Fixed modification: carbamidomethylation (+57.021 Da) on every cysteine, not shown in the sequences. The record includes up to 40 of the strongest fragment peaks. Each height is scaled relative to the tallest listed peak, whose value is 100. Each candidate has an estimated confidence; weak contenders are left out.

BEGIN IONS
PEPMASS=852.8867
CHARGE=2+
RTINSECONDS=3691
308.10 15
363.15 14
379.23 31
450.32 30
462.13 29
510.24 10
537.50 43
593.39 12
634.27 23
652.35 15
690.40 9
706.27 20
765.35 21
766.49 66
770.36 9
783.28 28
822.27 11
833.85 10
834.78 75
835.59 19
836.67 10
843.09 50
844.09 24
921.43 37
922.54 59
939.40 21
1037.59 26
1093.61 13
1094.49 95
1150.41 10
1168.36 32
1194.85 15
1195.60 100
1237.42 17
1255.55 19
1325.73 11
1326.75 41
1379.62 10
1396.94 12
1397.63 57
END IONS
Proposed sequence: FCAMTGDGVNDSPSLK[+6.0201] 0.99
PTMs: a heavy SILAC label on K16
Monoisotopic mass: 1703.7590 Da
Error: -0.1 ppm
Matched intensity: 76%
Bond coverage: 10 of 15
Neutral mass: 1703.759 Da
Order not shown by the fragments: F1-C2, G8-V9, P13-K16
What each peak is: b2 = 308.10, b3 = 379.23, y4 = 450.32, y9(2+) = 462.13, b4 = 510.24, y5 = 537.50, b5-H2O = 593.39, y6-H2O = 634.27, y6 = 652.35, y14-H2O(2+) = 690.40, b7-H2O = 765.35, y7 = 766.49, y15-H2O(2+) = 770.36, b7 = 783.28, b8-H2O = 822.27, b9-H2O = 921.43, y9 = 922.54, b9 = 939.40, y10 = 1037.59, y11 = 1094.49, b11-H2O = 1150.41, b11 = 1168.36, y12 = 1195.60, b12-H2O = 1237.42, b12 = 1255.55, y13 = 1326.75, y14-H2O = 1379.62, y14 = 1397.63

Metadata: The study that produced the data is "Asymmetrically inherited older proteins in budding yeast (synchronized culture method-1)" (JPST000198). The sample derives from Saccharomyces cerevisiae. The sample: material: daughter cells; treatment: alpha-factor synchronization; time: one cell cycle after G1 release; fraction: fraction 3. The peptides result from digestion with trypsin. The instrument was LTQ Orbitrap. Low-resolution MS/MS; allow 0.5 m/z on fragment masses.